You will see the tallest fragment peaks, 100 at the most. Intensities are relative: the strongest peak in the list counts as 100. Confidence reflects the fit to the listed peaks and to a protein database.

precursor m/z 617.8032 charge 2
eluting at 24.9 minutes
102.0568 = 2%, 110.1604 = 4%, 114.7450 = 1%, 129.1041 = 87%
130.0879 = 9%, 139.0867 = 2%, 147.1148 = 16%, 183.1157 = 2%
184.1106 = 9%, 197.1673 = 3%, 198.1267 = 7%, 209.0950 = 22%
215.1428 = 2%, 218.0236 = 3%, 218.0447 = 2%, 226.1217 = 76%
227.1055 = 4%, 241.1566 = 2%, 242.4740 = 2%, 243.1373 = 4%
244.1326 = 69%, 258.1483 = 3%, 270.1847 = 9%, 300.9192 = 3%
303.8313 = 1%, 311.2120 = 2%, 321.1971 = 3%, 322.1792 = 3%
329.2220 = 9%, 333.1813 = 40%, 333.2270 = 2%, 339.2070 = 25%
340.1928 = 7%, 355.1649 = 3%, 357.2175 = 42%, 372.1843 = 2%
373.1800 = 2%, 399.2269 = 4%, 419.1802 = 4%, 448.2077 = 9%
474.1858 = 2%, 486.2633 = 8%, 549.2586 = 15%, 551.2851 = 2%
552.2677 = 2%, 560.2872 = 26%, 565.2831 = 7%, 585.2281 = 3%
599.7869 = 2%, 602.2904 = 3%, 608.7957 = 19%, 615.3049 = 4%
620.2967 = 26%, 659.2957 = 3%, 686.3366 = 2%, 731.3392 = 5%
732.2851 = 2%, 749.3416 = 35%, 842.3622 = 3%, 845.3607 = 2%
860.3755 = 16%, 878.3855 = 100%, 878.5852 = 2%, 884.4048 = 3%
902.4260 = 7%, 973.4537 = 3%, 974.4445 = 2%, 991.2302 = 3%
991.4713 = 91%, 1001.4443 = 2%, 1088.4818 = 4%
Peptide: DKIEEATDGEK 99%
Modifications: none | Chemical formula: C50H83N13O23 | Theoretical neutral mass: 1233.5725 Da | Order not fixed by the main ion series: G9-E10
Marked peaks: immonium E at 102.0568; y1-18 at 129.1041; y1-17 at 130.0879; y1 at 147.1148; int. IE-28 at 215.1428; b2-18 at 226.1217; b2-17 at 227.1055; int. IE at 243.1373; b2 at 244.1326; y2-18 at 258.1483; a3 at 329.2220; y3 at 333.1813; b3-18 at 339.2070; b3-17 at 340.1928; b3 at 357.2175; int. IEE at 372.1843; y4 at 448.2077; b4 at 486.2633; y5 at 549.2586; y10-18^2+ at 551.2851; y10^2+ at 560.2872; y6-18 at 602.2904; parent-18^2+ at 608.7957; b5 at 615.3049; y6 at 620.2967; y7 at 749.3416; y8-18 at 860.3755; y8 at 878.3855; b8-18 at 884.4048; b8 at 902.4260; y9-18 at 973.4537; y9-17 at 974.4445; y9 at 991.4713; b10 at 1088.4818

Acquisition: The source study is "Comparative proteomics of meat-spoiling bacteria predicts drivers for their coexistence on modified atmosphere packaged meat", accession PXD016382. Sample details: material: bacterial cells; medium: meat simulation medium; time: exponential growth phase. Proteins were cut into peptides with trypsin. Instrument = Q Exactive HF-X; fragmentation = HCD.